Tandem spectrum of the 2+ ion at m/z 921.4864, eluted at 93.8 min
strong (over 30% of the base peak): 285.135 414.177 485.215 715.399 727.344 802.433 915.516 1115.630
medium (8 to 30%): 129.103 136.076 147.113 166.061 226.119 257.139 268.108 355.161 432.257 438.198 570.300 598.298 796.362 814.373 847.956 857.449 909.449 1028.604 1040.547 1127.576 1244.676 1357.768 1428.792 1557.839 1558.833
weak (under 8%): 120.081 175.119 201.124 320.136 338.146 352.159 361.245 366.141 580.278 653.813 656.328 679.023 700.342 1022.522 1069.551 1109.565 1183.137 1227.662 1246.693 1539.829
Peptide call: FHEALESILSPQETLK
Estimated confidence: 99%
Monoisotopic mass: 1840.9571 Da; Mass error: +0.6 ppm; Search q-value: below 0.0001; Source protein: Mitochondrial genome maintenance exonuclease 1 (MGME1, Q9BQP7); Organism: Homo sapiens; Observed mass: 1840.958 Da; Order taken from the database: P11-E13, T14-L15
Fragment ions: 120.081 imm F, 129.103 y1-H2O+, 147.113 y1+, 201.124 int. SI, 226.119 int. PQ, 257.139 a2+, 285.135 b2+, 320.136 int. HEA-H2O, 338.146 int. HEA, 355.161 int. PQE, 361.245 y3+, 414.177 b3+, 485.215 b4+, 598.298 b5+, 715.399 y6+, 727.344 b6+, 796.362 b7-H2O+, 802.433 y7+, 814.373 b7+, 847.956 y15++, 909.449 b8-H2O+, 915.516 y8+, 1022.522 b9-H2O+, 1028.604 y9+, 1040.547 b9+, 1109.565 b10-H2O+, 1115.630 y10+, 1127.576 b10+, 1227.662 y11-NH3+, 1244.676 y11+, 1357.768 y12+, 1428.792 y13+, 1539.829 y14-H2O+, 1557.839 y14+, 1558.833 y14+ 13C

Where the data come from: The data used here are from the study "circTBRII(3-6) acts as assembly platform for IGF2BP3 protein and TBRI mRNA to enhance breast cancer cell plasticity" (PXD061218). The biological source of the sample is Homo sapiens. Sample details: strain: MDA-MB-231; material: cell lysate; extract: RNA pull-down with biotinylated antisense probe, on-bead tryptic digest. For digestion, trypsin was used. MS instrument: Orbitrap Exploris 480 | fragmentation: HCD.